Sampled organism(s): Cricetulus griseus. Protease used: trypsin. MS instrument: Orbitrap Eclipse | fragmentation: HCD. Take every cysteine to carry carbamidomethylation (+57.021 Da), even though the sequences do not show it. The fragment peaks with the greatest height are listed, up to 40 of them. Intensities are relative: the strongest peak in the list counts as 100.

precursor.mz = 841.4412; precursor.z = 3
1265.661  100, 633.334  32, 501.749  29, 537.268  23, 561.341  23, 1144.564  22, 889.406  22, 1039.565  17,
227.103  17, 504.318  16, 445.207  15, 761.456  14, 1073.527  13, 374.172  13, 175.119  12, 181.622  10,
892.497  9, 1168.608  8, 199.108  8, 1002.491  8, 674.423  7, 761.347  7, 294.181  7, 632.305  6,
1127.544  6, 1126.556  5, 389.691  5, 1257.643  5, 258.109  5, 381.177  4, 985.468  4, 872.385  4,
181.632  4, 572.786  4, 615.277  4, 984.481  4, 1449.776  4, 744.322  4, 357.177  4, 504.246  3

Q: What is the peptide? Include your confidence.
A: QDIFQEQLAAIPEFMSLGPLFK
Reliability: confident

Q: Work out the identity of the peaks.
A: y11 at 1265.66 | y11 2+ at 633.33 | y5 at 561.34 | b10 at 1144.56 | b7 at 889.41 | y9 at 1039.57 | internal PE at 227.10 | y4 at 504.32 | y7 at 761.46 | b9 at 1073.53 | internal PEF at 374.17 | y8 at 892.50 | y10 at 1168.61 | internal PE-CO at 199.11 | b8 at 1002.49 | y6 at 674.42 | b6 at 761.35 | y2 at 294.18 | b5 at 632.31 | b10-NH3 at 1127.54 | b10-H2O at 1126.56 | b11 at 1257.64 | internal QE at 258.11 | b8-NH3 at 985.47 | b7-NH3 at 872.39 | b5-NH3 at 615.28 | b8-H2O at 984.48 | y13 at 1449.78 | b6-NH3 at 744.32 | b3 at 357.18 | b4 at 504.25